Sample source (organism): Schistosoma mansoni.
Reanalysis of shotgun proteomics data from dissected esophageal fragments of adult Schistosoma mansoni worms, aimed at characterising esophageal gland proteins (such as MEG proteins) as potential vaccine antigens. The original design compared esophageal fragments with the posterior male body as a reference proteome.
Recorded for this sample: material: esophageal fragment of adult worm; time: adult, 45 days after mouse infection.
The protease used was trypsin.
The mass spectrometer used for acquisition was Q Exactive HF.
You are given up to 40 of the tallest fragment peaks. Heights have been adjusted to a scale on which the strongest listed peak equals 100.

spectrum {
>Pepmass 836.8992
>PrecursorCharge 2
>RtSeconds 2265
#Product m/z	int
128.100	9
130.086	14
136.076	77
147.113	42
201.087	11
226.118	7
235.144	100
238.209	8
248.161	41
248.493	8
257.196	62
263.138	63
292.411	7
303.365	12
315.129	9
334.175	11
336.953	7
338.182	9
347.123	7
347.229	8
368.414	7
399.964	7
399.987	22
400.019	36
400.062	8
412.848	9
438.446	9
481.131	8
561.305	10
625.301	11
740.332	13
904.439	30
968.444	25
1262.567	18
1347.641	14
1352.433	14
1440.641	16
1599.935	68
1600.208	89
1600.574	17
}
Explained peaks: [(235.144, "a2"), (136.076, "imm Y"), (263.138, "b2"), (147.113, "y1"), (248.161, "y2"), (904.439, "y8-CH4SO"), (968.444, "y8"), (1262.567, "b11-CH4SO"), (130.086, "y1-NH3"), (740.332, "y6"), (201.087, "internal AE"), (334.175, "b3"), (625.301, "y5"), (561.305, "y5-CH4SO"), (315.129, "internal AEN"), (347.229, "y3")]
Top candidate: YVAENKLDDM[+15.9949]MVTK, probability 50%; YVAENKLDDMM[+15.9949]VTK, probability 45%
Source protein: Sm 20.8 (Sm 20.8, P91804) | Protein's organism: Schistosoma mansoni